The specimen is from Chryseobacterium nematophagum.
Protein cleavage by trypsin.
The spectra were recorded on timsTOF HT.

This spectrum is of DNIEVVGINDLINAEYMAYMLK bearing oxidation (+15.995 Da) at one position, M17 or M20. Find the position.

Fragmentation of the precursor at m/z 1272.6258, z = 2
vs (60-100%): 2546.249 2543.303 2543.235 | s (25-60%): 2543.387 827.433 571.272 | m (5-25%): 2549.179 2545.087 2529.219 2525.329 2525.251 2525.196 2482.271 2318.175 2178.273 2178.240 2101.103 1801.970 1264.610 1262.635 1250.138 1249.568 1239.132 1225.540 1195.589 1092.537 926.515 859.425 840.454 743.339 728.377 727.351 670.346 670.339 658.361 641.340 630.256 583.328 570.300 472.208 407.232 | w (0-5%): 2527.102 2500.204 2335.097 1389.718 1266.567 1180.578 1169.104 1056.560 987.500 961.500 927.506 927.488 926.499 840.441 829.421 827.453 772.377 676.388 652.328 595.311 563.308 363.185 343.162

Placement on M20 fits y3 at 407.232, y4 at 570.300 and y5 at 641.340; placement on M17 does not. DNIEVVGINDLINAEYMAYM[Oxidation]LK, modified at M20.

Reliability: 0.99
Peak identities: b5 at 571.272; b4 at 472.208; y5 at 641.340; b6 at 670.339; b7 at 727.351; y19-H2O++ at 1092.537; y3 at 407.232; y10 at 1249.568; y4 at 570.300; b6-H2O at 652.328; y17++ at 987.500; b3 at 343.162; b8 at 840.441; y6 at 772.377